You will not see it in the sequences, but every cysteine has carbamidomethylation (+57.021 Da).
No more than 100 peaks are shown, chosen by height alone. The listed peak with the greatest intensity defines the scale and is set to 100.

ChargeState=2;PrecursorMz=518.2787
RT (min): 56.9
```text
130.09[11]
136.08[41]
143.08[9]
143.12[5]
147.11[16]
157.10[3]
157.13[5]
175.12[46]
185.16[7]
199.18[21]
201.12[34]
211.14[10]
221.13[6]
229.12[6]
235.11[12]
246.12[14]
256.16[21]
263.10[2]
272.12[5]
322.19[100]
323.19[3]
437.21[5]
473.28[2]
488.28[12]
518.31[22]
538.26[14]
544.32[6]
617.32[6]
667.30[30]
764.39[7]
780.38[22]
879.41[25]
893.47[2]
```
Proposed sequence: AALLETDFR (confident, 99%)
PTMs: none
Molecular formula: C46H74N12O15
Matched intensity: 50%
Backbone bonds with an ion: 7 of 8
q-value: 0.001
Order taken from the database: none
Peak identities: y(1)+ +R = 175.12; y(2)+ +F = 322.19; y(3)+ +D = 437.21; y(4)+ +T = 538.26; y(5)+ +E = 667.30; y(6)+ +L = 780.38; y(7)+ +L = 893.47; b(2)+ +AA = 143.08; b(3)+ +L = 256.16; DF-CO internal = 235.11; DF internal = 263.10; y(2)+ isotope = 323.19

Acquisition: Peptides were generated by digestion with trypsin. Note that the instrument was Q Exactive.